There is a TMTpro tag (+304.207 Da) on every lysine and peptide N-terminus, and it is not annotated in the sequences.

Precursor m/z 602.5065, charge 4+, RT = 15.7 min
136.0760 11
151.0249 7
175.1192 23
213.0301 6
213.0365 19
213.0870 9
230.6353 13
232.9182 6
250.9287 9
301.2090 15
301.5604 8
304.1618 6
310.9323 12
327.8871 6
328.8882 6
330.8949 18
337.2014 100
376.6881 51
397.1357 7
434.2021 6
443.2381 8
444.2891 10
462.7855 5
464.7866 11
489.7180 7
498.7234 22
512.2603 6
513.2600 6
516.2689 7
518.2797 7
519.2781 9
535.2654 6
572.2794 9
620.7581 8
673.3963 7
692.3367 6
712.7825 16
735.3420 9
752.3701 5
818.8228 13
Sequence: RPDPDS[+79.9663]DEDEDYERER, 99%
Mods: phosphorylation on S6; Calculated mass: 2405.9933 Da; Mass error: +1.5 ppm; Intensity explained: 64%; Source protein: Splicing factor 45 (Rbm17, Q8JZX4); Taxon: Mus musculus; Measured neutral mass: 2405.997 Da
Assigned peaks: 136.0760 Imm-Y, 175.1192 y1, 213.0870 int(PD), 230.6353 y3 2+, 304.1618 y2, 337.2014 b3 2+, 376.6881 y5 2+, 434.2021 y6 2+, 443.2381 b5 2+, 489.7180 y7-H2O 2+, 498.7234 y7 2+, 535.2654 b7-H3PO4 2+, 572.2794 y4-NH3, 620.7581 y9 2+, 673.3963 b3, 712.7825 y11-H3PO4 2+, 735.3420 y5-NH3, 752.3701 y5, 818.8228 y13-H3PO4 2+

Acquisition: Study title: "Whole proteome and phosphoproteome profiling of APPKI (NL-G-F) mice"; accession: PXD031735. The sample material stems from Mus musculus. The sample: material: brain. Digested with trypsin. Instrument used: Q Exactive HF. Fragmentation used: HCD.